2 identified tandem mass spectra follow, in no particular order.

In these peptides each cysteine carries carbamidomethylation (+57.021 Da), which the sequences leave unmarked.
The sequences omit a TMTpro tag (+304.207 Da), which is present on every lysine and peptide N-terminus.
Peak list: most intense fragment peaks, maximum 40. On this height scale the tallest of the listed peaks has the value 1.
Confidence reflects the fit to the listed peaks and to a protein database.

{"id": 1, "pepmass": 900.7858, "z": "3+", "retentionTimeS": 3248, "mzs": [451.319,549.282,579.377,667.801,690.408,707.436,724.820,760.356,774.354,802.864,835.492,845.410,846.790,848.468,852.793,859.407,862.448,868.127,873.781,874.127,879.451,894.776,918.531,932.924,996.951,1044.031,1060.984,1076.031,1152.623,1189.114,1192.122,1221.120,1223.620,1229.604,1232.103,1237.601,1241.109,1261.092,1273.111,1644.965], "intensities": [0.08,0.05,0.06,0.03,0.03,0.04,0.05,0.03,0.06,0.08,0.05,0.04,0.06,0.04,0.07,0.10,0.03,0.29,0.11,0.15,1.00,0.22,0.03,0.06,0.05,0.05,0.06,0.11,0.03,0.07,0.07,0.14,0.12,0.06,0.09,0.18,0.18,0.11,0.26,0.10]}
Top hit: EDSARVY(+79.97)ENVGLM(+15.99)QQQK at M+1
Reliability: almost certain, 99%
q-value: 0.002; From protein: Tyrosine-protein phosphatase non-receptor type 11 (PTPN11, Q06124); Order taken from the database: E1-D2, S3-E8
Assigned peaks:
ion	m/z
y1	451.32
y2	579.38
y3	707.44
y4	835.49
y7	1152.62
y15 2+	1076.03
b2	549.28
b8 2+	667.80
b9 2+	724.82
b10 2+	774.35
b11 2+	802.86
b12 2+	859.41
b13 2+	932.92
b14 2+	996.95
b15 2+	1060.98
y3-NH3	690.41
y5-CH4SO	918.53
y15-CH4SO 2+	1044.03
precursor-NH3 3+	894.78

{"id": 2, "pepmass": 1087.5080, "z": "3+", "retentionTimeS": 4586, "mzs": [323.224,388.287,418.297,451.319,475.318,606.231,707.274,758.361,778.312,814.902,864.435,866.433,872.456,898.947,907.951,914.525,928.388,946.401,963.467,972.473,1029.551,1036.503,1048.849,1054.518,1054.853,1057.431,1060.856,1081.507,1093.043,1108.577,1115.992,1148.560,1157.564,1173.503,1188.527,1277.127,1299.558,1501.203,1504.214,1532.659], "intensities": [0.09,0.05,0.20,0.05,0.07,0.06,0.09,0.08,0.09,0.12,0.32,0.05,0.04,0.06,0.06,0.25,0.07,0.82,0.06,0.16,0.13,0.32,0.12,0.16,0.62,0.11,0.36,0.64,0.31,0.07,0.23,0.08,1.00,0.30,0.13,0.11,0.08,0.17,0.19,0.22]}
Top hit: LGPGGLDDRY(+79.97)SLVSEQLEPAATSTY(+79.97)R at M+1
Reliability: highly likely, 90%
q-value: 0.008; From protein: Plakophilin-3 (PKP3, Q9Y446); Order taken from the database: P3-D7, R9-S11, P19-A20, S23-R26
Assigned peaks:
ion	m/z
y4	606.23
y5	707.27
y6	778.31
y8	946.40
y10	1188.53
y13	1532.66
y18 2+	1115.99
y19 2+	1173.50
b1	418.30
b2	475.32
b7	914.53
b8	1029.55
b11 2+	758.36
b12 2+	814.90
b13 2+	864.44
b14 2+	907.95
b15 2+	972.47
b16 2+	1036.50
b17 2+	1093.04
b18 2+	1157.56
b21 2+	1277.13
y8-H2O	928.39
y9-H2O	1057.43
y11-NH3	1299.56
b14-H2O 2+	898.95
b15-H2O 2+	963.47
b18-H2O 2+	1148.56
precursor-H3PO4 3+	1054.52
precursor-NH3 3+	1081.51
precursor-H3PO4 3+ M+1	1054.85

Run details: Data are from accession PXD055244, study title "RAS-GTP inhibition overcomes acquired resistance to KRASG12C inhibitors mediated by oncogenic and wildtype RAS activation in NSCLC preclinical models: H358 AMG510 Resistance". Organism: Homo sapiens. Urea lysis, reduction/alkylation, trypsin digestion, TMTpro labelling; pTyr immunoprecipitation or high-pH reversed-phase fractionation with IMAC phosphopeptide enrichment; nanoLC-MS/MS on a Q Exactive HF-X, top-20 DDA. Sample details: strain: NCI-H358; material: cells; mixed: parental and AMG510-resistant cells, untreated or AMG510-treated, 3 replicates each. Proteins were subjected to digestion with trypsin.